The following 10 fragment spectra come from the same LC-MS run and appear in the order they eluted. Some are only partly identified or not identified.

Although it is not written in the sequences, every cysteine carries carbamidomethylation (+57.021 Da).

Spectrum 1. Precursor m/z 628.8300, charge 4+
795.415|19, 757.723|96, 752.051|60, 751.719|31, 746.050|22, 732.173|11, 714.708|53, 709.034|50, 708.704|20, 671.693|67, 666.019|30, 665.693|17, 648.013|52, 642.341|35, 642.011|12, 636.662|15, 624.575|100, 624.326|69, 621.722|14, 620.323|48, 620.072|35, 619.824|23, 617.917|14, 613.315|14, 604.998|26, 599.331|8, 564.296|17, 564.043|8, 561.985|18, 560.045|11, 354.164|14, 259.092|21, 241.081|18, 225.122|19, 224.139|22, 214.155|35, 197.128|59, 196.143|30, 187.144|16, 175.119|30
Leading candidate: QLEEAEEEAQRANASRRKLQR
Assignment confidence: 90%
Alternatives: nothing close
Mods: none
Formula: C101H174N38O37
Matched intensity: 52%
Marked peaks:
175.119 → y1
214.155 → a2
224.139 → b2-H2O
225.122 → b2-NH3
241.081 → internal-EE-H2O
259.092 → internal-EE
354.164 → b3-NH3
561.985 → y14^3
604.998 → y15^3
624.326 → precursor-H2O^4
624.575 → precursor-NH3^4
648.013 → y16^3
671.693 → y17^3
714.708 → y18^3
757.723 → y19^3
795.415 → y20^3

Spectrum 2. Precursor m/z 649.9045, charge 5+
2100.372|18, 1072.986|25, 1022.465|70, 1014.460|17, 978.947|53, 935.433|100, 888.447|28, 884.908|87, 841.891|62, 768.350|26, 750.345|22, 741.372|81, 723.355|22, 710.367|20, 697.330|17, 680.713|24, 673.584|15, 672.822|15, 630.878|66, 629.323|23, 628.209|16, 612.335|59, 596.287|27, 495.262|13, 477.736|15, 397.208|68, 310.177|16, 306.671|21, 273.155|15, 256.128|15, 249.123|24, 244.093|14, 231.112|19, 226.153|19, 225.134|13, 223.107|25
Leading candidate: GKSSSYSKQFTSSTSYNRGDSTFESKSYK at M+1
Assignment confidence: 85%
Alternatives: nothing close
Mods: none
Formula: C139H210N38O52
Matched intensity: 62%
Marked peaks:
231.112 → internal-FT-H2O
249.123 → internal-FT
256.128 → b3-NH3
273.155 → b3
306.671 → y5^2
310.177 → y2
397.208 → y3
596.287 → y10^2
612.335 → y5
723.355 → y6-H2O
741.372 → y6
884.908 → y15^2
888.447 → y7
935.433 → y16^2
978.947 → y17^2
1022.465 → y18^2
1072.986 → y19^2

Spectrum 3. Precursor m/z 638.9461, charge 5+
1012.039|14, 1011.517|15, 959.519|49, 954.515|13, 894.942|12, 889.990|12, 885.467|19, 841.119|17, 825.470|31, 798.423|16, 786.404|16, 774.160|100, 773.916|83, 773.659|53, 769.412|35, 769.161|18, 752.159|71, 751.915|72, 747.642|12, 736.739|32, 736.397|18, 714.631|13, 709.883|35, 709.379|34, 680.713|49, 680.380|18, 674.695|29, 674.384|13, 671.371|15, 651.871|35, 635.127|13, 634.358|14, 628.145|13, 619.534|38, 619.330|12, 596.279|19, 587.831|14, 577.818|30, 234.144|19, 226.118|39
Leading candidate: VSGLGEKVDVGKDQEFTVKSKGAGGQGKVASK
Assignment confidence: 90%
Alternatives: nothing close
Mods: none
Formula: C137H232N40O47
Matched intensity: 29%
Marked peaks:
226.118 → b3-H2O
234.144 → y2
587.831 → y13^2
651.871 → y14^2
671.371 → b7
674.695 → y20^3
736.397 → y22^3
769.412 → y23^3
825.470 → y17^2
885.467 → b9
889.990 → y18^2
959.519 → y11
1011.517 → y20^2

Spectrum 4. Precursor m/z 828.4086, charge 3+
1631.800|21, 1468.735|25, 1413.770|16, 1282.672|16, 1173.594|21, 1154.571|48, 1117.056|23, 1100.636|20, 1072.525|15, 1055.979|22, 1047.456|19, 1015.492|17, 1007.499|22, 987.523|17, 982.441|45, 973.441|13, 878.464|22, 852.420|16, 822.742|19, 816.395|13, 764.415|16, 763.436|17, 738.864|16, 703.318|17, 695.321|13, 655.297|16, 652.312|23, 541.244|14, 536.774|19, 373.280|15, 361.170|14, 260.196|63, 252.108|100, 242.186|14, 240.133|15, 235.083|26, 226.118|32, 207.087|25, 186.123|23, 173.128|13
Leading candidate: HNGTGGKSIYGEKFEDENFILK
Assignment confidence: 99%
Alternatives: nothing close
Mods: none
Formula: C111H167N29O36
Matched intensity: 72%
Marked peaks:
186.123 → internal-GK
235.083 → b2-NH3
242.186 → y2-H2O
252.108 → b2
260.196 → y2
361.170 → b8-H2O^2
373.280 → y3
652.312 → b7
738.864 → b14^2
763.436 → y6
816.395 → y13^2
822.742 → precursor-NH3^3
852.420 → b9
878.464 → y7
973.441 → b18-H2O^2
982.441 → b18^2
1007.499 → y8
1015.492 → b10
1047.456 → b19-NH3^2
1055.979 → b19^2
1072.525 → b11
1154.571 → y9
1173.594 → y21^2
1282.672 → y10
1468.735 → y12
1631.800 → y13

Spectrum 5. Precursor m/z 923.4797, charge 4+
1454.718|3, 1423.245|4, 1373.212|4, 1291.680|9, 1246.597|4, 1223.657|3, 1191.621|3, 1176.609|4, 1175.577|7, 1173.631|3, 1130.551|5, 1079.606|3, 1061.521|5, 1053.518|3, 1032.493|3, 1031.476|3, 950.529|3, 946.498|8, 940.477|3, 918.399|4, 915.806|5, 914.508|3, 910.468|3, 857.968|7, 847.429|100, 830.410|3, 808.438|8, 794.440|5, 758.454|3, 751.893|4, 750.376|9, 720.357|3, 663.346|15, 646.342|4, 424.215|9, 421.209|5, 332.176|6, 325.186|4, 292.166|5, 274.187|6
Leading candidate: YKELGEKLSKDPNIVIAKMDATANDVPSPYEVR
Assignment confidence: 99%
Alternatives: nothing close
Mods: none
Formula: C163H264N42O53S
Matched intensity: 84%
Marked peaks:
274.187 → y2
292.166 → b2
325.186 → internal-PNI
332.176 → y5^2
421.209 → b3
424.215 → y7^2
646.342 → b11^2
663.346 → y5
720.357 → b6
750.376 → y6
751.893 → b13^2
808.438 → b14^2
830.410 → y7-NH3
847.429 → y7
857.968 → b15^2
914.508 → b16^2
915.806 → b25^3
946.498 → y8
1061.521 → y9
1079.606 → b19^2
1175.577 → y10
1176.609 → y32^3
1191.621 → y22-H2O^2
1246.597 → y11
1291.680 → b11
1373.212 → b25^2

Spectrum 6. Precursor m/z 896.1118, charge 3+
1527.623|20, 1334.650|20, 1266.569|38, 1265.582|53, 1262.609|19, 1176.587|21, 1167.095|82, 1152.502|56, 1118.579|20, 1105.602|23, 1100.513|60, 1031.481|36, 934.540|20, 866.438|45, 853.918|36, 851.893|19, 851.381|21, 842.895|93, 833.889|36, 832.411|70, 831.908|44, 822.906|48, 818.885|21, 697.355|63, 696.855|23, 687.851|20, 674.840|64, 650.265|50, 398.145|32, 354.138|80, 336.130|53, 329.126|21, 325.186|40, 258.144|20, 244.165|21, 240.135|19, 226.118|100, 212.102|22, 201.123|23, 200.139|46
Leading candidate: SEHPGLSIGDTAKKLGEMWSEQSAK
Assignment confidence: 60%
Alternatives: nothing close
Marked peaks:
200.139 → y2-H2O
201.123 → y2-NH3
240.135 → internal-GLS-H2O
258.144 → internal-GLS
336.130 → b3-H2O
354.138 → b3
697.355 → y12^2
1118.579 → y21^2
1152.502 → y10
1167.095 → y22^2
1265.582 → y11

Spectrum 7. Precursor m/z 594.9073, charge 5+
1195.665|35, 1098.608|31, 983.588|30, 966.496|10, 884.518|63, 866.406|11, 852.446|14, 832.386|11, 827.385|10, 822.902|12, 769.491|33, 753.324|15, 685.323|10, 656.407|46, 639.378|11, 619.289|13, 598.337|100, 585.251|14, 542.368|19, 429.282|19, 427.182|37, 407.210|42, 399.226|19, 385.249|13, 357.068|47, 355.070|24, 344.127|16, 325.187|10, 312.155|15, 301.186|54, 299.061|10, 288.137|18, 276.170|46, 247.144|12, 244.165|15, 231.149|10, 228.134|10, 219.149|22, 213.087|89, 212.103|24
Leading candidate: FKMPDMHFKAPNISMPDVDLNLKGPK
Assignment confidence: 99%
Alternatives: nothing close
Mods: none
Formula: C134H212N34O36S3
Matched intensity: 77%
Marked peaks:
212.103 → internal-PN
213.087 → internal-PD
228.134 → internal-NI
244.165 → y2
276.170 → b2
301.186 → y3
312.155 → internal-PDV
325.187 → internal-PNI
344.127 → internal-MPD
385.249 → y7^2
399.226 → y11^3
407.210 → b3
427.182 → internal-PDVD
429.282 → y4
542.368 → y5
598.337 → y11^2
619.289 → b5
639.378 → y6-NH3
656.407 → y6
769.491 → y7
822.902 → b14^2
884.518 → y8
983.588 → y9
1098.608 → y10
1195.665 → y11

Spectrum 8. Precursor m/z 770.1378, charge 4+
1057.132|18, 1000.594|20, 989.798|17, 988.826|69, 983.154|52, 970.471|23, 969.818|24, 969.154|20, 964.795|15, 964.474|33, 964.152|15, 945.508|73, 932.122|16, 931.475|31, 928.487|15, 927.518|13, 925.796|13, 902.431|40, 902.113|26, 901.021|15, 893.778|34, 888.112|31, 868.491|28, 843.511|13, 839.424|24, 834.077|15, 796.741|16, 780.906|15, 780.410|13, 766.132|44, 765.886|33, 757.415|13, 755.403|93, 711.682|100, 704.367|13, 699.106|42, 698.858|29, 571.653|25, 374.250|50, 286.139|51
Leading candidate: LGDLYEEEMRELRRQVDQLTNDKAR
Assignment confidence: 90%
Alternatives: nothing close
Mods: none
Formula: C128H213N41O45S
Matched intensity: 54%
Marked peaks:
286.139 → b3
374.250 → y3
571.653 → y14^3
698.858 → y22^4
699.106 → y22^4 M+1
704.367 → y6
711.682 → b17^3
765.886 → precursor-NH3^4
766.132 → precursor-NH3^4 M+1
839.424 → y20^3
893.778 → y21^3
928.487 → y8-NH3
931.475 → y22^3
945.508 → y8
969.818 → y23^3
988.826 → y24^3

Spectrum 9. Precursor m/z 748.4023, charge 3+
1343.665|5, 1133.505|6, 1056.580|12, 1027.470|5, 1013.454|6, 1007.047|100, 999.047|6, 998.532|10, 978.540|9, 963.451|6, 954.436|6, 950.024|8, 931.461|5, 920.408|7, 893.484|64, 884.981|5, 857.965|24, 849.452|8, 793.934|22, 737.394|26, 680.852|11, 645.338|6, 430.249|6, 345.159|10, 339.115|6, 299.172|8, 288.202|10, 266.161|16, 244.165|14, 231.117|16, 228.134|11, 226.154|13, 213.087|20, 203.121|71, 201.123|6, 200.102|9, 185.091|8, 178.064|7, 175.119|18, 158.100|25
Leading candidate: MVGGIAQIIAAQEEMLRKER
Assignment confidence: 99%
Alternatives: nothing close
Mods: none
Formula: C95H167N29O29S2
Matched intensity: 71%
Marked peaks:
175.119 → y1
200.102 → internal-AQ
203.121 → a2
228.134 → internal-GGI
231.117 → b2
299.172 → internal-GGIA
345.159 → b4
645.338 → y10^2
680.852 → y11^2
737.394 → y12^2
793.934 → y13^2
849.452 → y14-NH3^2
857.965 → y14^2
893.484 → y15^2
950.024 → y16^2
978.540 → y17^2
998.532 → y18-NH3^2
1007.047 → y18^2
1056.580 → y19^2
1343.665 → y11-NH3

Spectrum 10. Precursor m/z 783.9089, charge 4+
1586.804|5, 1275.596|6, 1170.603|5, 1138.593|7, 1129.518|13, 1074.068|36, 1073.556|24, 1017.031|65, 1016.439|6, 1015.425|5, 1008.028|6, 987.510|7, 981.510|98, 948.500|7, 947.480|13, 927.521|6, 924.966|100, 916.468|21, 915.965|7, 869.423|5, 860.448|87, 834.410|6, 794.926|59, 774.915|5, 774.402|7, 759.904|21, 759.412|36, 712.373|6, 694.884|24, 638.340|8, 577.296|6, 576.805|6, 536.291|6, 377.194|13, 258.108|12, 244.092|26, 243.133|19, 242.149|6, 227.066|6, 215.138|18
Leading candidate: DQKKTQEQLALEMAELTARISQLEMAR at M+1
Assignment confidence: 90%
Alternatives: nothing close
Mods: none
Formula: C131H227N39O45S2
Matched intensity: 82%
Marked peaks:
215.138 → internal-LT
227.066 → b2-NH3
242.149 → internal-QL
243.133 → internal-LE
244.092 → b2
258.108 → internal-QE
377.194 → y3
576.805 → b10-H2O^2
577.296 → b10-NH3^2
638.340 → y11^2
694.884 → y12^2
712.373 → b6-NH3
759.412 → y13^2
794.926 → y14^2
834.410 → y7
860.448 → y15^2
915.965 → y16-H2O^2
916.468 → y16-NH3^2
924.966 → y16^2
947.480 → y8
981.510 → y17^2
1008.028 → y18-H2O^2
1017.031 → y18^2
1073.556 → y19^2
1170.603 → b10

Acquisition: The sample was prepared from Homo sapiens. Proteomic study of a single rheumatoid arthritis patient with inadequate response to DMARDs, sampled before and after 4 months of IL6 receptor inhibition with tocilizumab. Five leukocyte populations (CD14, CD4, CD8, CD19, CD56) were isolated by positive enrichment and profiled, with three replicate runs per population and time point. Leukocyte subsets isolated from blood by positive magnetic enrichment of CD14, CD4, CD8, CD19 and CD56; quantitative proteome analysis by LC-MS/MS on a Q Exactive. Experimental condition: clinical group: rheumatoid arthritis; material: CD14+ monocytes; method: LC-MS/MS Q Exactive. Proteins were cut into peptides with trypsin. Method used for fragmentation: HCD.